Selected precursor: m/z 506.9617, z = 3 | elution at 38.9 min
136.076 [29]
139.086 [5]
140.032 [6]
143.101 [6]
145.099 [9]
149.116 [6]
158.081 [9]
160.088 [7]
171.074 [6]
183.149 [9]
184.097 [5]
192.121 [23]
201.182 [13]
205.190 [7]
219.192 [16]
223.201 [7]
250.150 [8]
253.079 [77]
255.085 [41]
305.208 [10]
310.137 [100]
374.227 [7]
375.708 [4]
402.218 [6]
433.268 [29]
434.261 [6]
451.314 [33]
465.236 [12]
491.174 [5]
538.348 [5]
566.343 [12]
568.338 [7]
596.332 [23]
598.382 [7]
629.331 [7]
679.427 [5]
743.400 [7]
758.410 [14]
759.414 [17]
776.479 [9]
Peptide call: [iTRAQ8plex]-QYFPLDK[iTRAQ8plex]
Chance of being right: 0.99
Runners-up: none
Modified residues: an iTRAQ 8-plex tag on the N-terminus and an iTRAQ 8-plex tag on K7; Precursor mass error: -4.6 ppm; Bonds covered: 6 of 6; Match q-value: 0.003; Protein match: Peptidase M3A/M3B catalytic domain-containing protein (C7M84_019277, A0A3R7PE80); Species: Penaeus vannamei
Matched peaks:
136.076 [29] (imm. Y)
139.086 [5] (?)
140.032 [6] (?)
143.101 [6] (?)
145.099 [9] (?)
149.116 [6] (?)
158.081 [9] (?)
160.088 [7] (?)
171.074 [6] (?)
183.149 [9] (?)
184.097 [5] (?)
192.121 [23] (?)
201.182 [13] (?)
205.190 [7] (?)
219.192 [16] (?)
223.201 [7] (?)
250.150 [8] (?)
253.079 [77] (?)
255.085 [41] (?)
305.208 [10] (?)
310.137 [100] (?)
374.227 [7] (?)
375.708 [4] (?)
402.218 [6] (?)
433.268 [29] (b1)
434.261 [6] (?)
451.314 [33] (y1)
465.236 [12] (?)
491.174 [5] (?)
538.348 [5] (?)
566.343 [12] (y2)
568.338 [7] (a2)
596.332 [23] (b2)
598.382 [7] (?)
629.331 [7] (?)
679.427 [5] (y3)
743.400 [7] (b3)
758.410 [14] (?)
759.414 [17] (?)
776.479 [9] (y4)

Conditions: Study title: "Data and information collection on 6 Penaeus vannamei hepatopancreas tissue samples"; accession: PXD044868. The specimen is from Penaeus vannamei. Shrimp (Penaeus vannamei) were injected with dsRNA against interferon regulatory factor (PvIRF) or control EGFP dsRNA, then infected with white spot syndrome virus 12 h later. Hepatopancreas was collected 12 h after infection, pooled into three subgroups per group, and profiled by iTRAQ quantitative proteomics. The peptides result from digestion with trypsin. Instrument of acquisition: Q Exactive HF.